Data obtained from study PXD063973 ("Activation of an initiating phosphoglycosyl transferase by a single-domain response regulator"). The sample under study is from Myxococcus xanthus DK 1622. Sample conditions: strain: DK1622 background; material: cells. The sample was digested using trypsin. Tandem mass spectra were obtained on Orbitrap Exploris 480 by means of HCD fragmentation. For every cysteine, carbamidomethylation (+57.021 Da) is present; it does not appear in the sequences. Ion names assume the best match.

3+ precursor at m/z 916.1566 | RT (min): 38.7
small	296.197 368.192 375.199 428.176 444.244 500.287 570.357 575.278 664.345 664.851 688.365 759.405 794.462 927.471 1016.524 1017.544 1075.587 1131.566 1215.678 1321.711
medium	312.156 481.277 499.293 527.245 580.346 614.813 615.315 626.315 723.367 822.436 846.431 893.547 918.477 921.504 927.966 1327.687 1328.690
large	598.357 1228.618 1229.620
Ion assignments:
y3 +AER 375.199
y5 +AE 575.278
y6 +L 688.365
y7 +A 759.405
y8 +S 846.431
y11 +DVA 1131.566
y12 +P 1228.618
y12 2+ 614.813
y13 +V 1327.687
y13 2+ 664.345
y19 2+ 927.471
b6 499.293
b7 +V 598.357
b10 +PVV 893.547
b6-H2O 481.277
b7-H2O 580.346
a7 570.357
internal VPV 296.197
internal VPD 312.156
internal PGSEG 428.176
internal PGSEGV 527.245
y12 2+ isotope 615.315
y13 2+ isotope 664.851
y12 isotope 1229.620
y13 isotope 1328.690
Possible sequences: {"LVSAAGVPVVPGSEGVVPDVASALAEAER": "good, 90%"}
Modified residues: none
Molecular formula: C120H200N32O41
Calculated mass: 2745.4549 Da
Precursor mass error: -2.5 ppm
Intensity explained: 73%
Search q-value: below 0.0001
Residues whose order the peaks leave open: L1-G6, P8-V10, P11-V16, D19-A21, A25-E26, A27-R29